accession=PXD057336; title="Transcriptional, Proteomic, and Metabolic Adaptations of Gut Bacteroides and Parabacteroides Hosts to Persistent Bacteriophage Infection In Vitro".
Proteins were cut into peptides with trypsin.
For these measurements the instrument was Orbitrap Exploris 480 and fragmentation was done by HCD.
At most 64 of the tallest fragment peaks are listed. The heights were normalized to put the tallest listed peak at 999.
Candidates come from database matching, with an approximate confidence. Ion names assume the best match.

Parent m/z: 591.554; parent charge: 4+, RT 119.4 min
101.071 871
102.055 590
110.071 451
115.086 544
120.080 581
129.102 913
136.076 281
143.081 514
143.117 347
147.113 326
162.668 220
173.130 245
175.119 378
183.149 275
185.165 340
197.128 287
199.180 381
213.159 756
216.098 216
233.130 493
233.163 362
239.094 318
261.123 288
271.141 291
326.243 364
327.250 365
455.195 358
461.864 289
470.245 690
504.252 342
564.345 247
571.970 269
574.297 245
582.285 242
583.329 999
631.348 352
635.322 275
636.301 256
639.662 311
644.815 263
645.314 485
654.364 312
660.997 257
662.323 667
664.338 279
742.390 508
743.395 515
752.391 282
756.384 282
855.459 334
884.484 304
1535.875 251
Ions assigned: 101.07 (imm Q), 102.06 (imm E), 110.07 (imm H), 115.09 (a2), 120.08 (imm F), 143.08 (b2), 175.12 (y1), 271.14 (b3), 470.25 (y4), 583.33 (y5), 636.30 (y11-17^2), 644.82 (y11^2), 654.36 (y6)
Leading candidate: AAQLLNDLHVPFEM(+15.99)NALSAHR
Chance of being right: 90%
Modifications: oxidation on M14; Chemical formula: C103H163N31O31S; Calculated monoisotopic mass: 2362.1852 Da; Share of listed intensity explained: 33%; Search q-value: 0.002; Protein: N5-carboxyaminoimidazole ribonucleotide mutase (purE, A0A412Y7R3); Measured neutral mass: 2362.187 Da; Order taken from the database: L4-V10, P11-N15, S18-H20